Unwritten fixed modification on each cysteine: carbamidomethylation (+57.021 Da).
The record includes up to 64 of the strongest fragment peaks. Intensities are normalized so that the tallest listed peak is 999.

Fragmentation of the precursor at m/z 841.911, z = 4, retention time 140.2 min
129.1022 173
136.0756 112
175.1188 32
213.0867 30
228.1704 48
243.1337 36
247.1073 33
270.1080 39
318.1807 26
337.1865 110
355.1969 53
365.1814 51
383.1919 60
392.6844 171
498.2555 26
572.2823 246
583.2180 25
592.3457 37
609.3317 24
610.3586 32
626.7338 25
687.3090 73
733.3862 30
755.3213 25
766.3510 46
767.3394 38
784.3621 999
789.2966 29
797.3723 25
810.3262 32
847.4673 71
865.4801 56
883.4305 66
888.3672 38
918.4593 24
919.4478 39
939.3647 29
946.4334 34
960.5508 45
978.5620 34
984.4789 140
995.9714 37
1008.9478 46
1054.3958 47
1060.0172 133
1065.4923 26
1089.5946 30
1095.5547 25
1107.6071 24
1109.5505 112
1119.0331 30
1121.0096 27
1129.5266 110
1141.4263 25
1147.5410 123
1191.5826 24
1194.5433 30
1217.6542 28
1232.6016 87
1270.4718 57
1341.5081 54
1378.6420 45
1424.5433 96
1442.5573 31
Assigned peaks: no assignments
Possible identities: not identified
Measured neutral mass: 3363.615 Da

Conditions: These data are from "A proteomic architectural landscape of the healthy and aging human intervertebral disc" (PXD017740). Derived from Homo sapiens. Recorded for this sample: material: intervertebral disc; extract: 4M guanidine hydrochloride extract, tryptic peptides; fraction: high pH reversed-phase fraction 2. Protein digestion was performed with trypsin. Mass spectrometer Orbitrap Fusion Lumos, fragmentation HCD.